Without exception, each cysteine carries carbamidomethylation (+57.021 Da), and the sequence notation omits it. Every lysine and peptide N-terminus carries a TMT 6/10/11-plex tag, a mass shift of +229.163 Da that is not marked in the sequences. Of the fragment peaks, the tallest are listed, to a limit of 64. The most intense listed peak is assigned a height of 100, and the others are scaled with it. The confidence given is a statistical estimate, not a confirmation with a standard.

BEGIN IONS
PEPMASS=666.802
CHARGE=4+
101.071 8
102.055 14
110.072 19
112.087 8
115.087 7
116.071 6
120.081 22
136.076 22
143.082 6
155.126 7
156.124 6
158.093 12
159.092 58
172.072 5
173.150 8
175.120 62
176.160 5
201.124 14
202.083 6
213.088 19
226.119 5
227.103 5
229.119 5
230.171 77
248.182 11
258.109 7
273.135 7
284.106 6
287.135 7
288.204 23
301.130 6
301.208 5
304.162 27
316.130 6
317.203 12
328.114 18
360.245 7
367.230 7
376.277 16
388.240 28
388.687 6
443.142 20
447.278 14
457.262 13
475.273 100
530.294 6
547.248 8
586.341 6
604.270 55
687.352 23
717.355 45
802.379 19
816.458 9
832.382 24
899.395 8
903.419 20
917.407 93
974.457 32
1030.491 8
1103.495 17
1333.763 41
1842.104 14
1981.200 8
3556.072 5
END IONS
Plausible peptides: {"SASPDDDLGSSNWEAADLGNEER": "confident, 99%"}
Elemental formula: C106[13C]4H167N30[15N]O46
Calculated monoisotopic mass: 2663.1786 Da
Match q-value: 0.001
Stretches of unproven order: P4-D5, G9-W13, N20-E21
Matched peaks:
b3 475.273
b7 917.407
cleaved tag 230.171
y1 175.120
immonium W 159.092
y5 604.270
y6 717.355
y9 974.457
b2 388.240
y2 304.162
y7 832.382
b5 687.352
y8 903.419
internal PDDD 443.142
b6 802.379
internal PD 213.088
internal PDD 328.114
y10 1103.495
internal DL-CO 201.124
immonium E 102.055
a3 447.278
b3-H2O 457.262
b1 317.203
y1-NH3 158.093
b8 1030.491
y4 547.248
immonium R-NH3 112.087
b7-H2O 899.395
internal AAD 258.109
internal AA-CO 115.087
a2 360.245
internal NW-CO 273.135
y2-NH3 287.135
internal SN 202.083
internal AA 143.082
internal WE 316.130
internal NW 301.130
internal GN 172.072
internal DL 229.119

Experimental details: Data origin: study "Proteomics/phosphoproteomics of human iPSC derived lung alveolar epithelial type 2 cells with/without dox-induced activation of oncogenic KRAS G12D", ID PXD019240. Species sampled: Homo sapiens. The sample: strain: iPSC line with NKX2-1 GFP and SFTPC tdTomato reporters; material: iPSC-derived alveolar epithelial type 2 cells; genotype: doxycycline-inducible KRAS G12D in AAVS1; extract: whole proteome; tmt mix: doxycycline vs vehicle. The peptides come from proteins digested with trypsin. The experiment used Q Exactive HF-X as its mass spectrometer. Fragment m/z values are singly charged equivalents where a charge could be assigned, and as recorded otherwise.